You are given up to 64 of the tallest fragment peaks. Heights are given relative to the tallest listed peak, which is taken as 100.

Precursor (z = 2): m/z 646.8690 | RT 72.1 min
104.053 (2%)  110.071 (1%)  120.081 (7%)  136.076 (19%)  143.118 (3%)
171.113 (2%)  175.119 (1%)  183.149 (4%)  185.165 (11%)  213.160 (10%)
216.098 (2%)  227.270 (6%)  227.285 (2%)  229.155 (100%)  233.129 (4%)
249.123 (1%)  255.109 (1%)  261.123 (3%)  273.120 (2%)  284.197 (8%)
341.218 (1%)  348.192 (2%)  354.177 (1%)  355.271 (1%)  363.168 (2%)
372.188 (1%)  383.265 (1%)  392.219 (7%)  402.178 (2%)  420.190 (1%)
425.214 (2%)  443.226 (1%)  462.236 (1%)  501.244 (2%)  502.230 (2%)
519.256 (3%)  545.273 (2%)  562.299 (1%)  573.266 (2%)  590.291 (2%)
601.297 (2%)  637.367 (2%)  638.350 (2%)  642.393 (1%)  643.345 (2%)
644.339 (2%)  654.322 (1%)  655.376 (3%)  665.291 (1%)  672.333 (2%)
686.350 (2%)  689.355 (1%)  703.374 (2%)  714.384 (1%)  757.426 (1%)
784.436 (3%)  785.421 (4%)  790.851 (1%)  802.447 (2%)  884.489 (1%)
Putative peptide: LVAVGNTFVYPI (0.99)
Molecular formula: C63H97N13O16
Monoisotopic mass: 1291.7176 Da
Share of listed intensity explained: 78%
Bond coverage: 7 of 11
Cleavage: one end was not made by the enzyme
Residues the ladder does not order: L1-V2, G5-T7, P11-I12
Annotation: {"imm. F": 120.08, "imm. Y": 136.08, "int VA-CO": 143.12, "int VA": 171.11, "a2": 185.17, "b2": 213.16, "int NT": 216.10, "y2": 229.16, "int YP-CO": 233.13, "int TF": 249.12, "int GNT-H2O": 255.11, "int YP": 261.12, "int GNT": 273.12, "b3": 284.20, "int TFV": 348.19, "a4": 355.27, "int NTF": 363.17, "int VGNT": 372.19, "b4": 383.27, "y3": 392.22, "int GNTF": 420.19, "int NTFV": 462.24, "b7-H2O": 637.37, "y5": 638.35, "b7": 655.38, "b8-H2O": 784.44, "b8-NH3": 785.42, "b8": 802.45, "b9-NH3": 884.49}

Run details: Proteins were digested with trypsin. MS/MS fragmentation: HCD.